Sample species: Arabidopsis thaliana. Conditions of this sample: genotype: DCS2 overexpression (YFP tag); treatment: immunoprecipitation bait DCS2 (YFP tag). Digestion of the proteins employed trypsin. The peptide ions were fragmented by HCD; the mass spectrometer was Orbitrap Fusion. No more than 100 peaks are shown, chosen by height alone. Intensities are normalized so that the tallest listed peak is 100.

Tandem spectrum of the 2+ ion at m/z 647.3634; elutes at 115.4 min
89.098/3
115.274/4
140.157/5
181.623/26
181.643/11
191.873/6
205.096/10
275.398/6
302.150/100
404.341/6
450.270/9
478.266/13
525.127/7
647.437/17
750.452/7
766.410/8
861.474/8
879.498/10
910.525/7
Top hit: EPIGVVGNIIPW (confidence 90%)
Mods: none
Molecular formula: C62H96N14O16
Monoisotopic mass: 1292.7129 Da
Precursor error: -0.5 ppm
Precursor neutral mass: 1292.712 Da
Order taken from the database: E1-N8
Fragment ions: 205.096 (y1), 302.150 (y2), 478.266 (b5-H2O), 766.410 (b8), 861.474 (b9-H2O), 879.498 (b9)